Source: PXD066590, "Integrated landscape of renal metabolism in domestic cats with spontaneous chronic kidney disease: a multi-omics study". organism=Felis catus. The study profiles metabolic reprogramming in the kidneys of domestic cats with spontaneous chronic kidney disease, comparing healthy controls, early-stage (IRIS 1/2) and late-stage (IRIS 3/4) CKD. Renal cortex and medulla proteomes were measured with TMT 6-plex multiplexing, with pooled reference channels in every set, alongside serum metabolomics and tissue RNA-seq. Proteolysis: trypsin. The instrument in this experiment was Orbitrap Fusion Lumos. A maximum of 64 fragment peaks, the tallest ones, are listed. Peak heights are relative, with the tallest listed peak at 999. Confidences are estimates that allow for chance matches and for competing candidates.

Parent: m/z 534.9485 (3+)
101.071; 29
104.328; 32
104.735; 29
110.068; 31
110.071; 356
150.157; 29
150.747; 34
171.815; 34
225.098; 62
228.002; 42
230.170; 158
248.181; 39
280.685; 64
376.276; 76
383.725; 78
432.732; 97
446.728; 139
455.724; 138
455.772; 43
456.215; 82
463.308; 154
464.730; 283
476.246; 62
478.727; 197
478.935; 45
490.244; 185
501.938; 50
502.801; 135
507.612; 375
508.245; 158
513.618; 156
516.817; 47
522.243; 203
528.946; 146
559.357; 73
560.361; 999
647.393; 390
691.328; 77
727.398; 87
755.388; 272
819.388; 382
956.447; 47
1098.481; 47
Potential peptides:
#1 [TMT6plex]-QM[Oxidation]EGQHSPSK[TMT6plex]	99%
Mods: a TMT 6/10/11-plex tag on the N-terminus, oxidation on M2 and a TMT 6/10/11-plex tag on K10
Error: -0.0 ppm
Share of listed intensity explained: 62%
Backbone bonds with an ion: 6 of 9
Organism: Felis catus
Assigned peaks: 560.36 (y3) | 647.39 (y4) | 819.39 (b5) | 110.07 (Imm-H) | 755.39 (b5-CH4SO) | 522.24 (b7(2+)) | 478.73 (b6(2+)) | 230.17 (cleaved tag) | 513.62 (precursor-CH4SO(3+)) | 463.31 (y2) | 528.95 (precursor-H2O(3+)) | 383.73 (y5-H2O(2+)) | 691.33 (b4) | 376.28 (y1) | 280.69 (y3(2+)) | 225.10 (int(HS)) | 956.45 (b6) | 101.07 (Imm-Q)